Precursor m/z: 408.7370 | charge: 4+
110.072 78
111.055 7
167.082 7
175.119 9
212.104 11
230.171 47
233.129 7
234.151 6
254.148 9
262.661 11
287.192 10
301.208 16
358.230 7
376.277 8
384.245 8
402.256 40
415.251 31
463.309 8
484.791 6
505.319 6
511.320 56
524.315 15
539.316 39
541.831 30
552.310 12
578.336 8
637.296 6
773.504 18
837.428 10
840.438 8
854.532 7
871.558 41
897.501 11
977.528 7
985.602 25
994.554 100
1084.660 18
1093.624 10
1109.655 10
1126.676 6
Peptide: [TMT6plex]-ATHVPYRDSK[TMT6plex]
Reliability: 0.99
Error: -0.5 ppm
Explained intensity: 57%
Bonds covered: 8 of 9
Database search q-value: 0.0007
Source protein: Kinesin-like protein KIF21A (KIF21A, Q7Z4S6)
Position in protein: 318-327
Species: Homo sapiens
Precursor neutral mass: 1630.919 Da
Ions assigned:
110.072 78 immonium H
111.055 7 ?
167.082 7 ?
175.119 9 ?
212.104 11 ?
230.171 47 intact tag
233.129 7 ?
234.151 6 ?
254.148 9 ?
262.661 11 ?
287.192 10 ?
301.208 16 b1
358.230 7 ?
376.277 8 y1
384.245 8 b2-H2O
402.256 40 b2
415.251 31 ?
463.309 8 y2
484.791 6 ?
505.319 6 ?
511.320 56 a3
524.315 15 ?
539.316 39 b3
541.831 30 ?
552.310 12 ?
578.336 8 y3
637.296 6 ?
773.504 18 ?
837.428 10 ?
840.438 8 ?
854.532 7 ?
871.558 41 ?
897.501 11 y5
977.528 7 y6-NH3
985.602 25 ?
994.554 100 y6
1084.660 18 ?
1093.624 10 y7
1109.655 10 ?
1126.676 6 ?

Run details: The biological source of the sample is Homo sapiens. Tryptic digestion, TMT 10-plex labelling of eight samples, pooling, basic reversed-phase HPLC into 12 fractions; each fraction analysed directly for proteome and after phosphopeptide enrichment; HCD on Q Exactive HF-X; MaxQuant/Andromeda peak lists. Experimental condition: strain: iPSC line with NKX2-1 GFP and SFTPC tdTomato reporters; material: iPSC-derived alveolar epithelial type 2 cells; genotype: doxycycline-inducible KRAS G12D in AAVS1; extract: whole proteome; tmt mix: doxycycline vs vehicle. Proteins were digested with trypsin. Run on Q Exactive HF-X. Fragments with a clear isotope pattern were recalculated as singly charged ions.